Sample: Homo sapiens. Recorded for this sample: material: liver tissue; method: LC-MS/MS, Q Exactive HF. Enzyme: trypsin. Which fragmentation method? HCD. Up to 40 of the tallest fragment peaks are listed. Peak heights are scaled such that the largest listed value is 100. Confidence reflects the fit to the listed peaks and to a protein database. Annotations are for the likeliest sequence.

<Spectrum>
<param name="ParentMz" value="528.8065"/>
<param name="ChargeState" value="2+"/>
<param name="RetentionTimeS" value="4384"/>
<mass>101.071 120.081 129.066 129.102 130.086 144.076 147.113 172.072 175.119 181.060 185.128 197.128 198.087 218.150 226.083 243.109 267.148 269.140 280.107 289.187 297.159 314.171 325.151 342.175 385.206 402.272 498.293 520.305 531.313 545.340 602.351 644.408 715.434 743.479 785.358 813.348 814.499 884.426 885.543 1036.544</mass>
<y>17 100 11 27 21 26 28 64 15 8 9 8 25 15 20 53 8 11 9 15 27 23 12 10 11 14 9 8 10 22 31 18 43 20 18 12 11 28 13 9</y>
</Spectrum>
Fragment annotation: y1 +K (147.11) | y2 +A (218.15) | y3 +A (289.19) | y4 +L (402.27) | y5 +E (531.31) | y6 +A (602.35) | y7 +L (715.43) | y8 +V (814.50) | y9 +A (885.54) | b1 +[Carbamyl]-Q (172.07) | b2 +A (243.11) | b3 +V (342.18) | y1-18 (129.10) | y1-17 (130.09) | b2-17 (226.08) | b3-17 (325.15) | a1 (144.08) | internal-LA (185.13) | internal-LAE (314.17) | internal-AELA (385.21) | immonium Q (101.07)
Ranking:
  [Carbamyl]-QAVLAELAAK (confidence 0.99)
Mods: carbamylation on the N-terminus | Molecular formula: C46H81N13O15 | Bonds covered: 9 of 9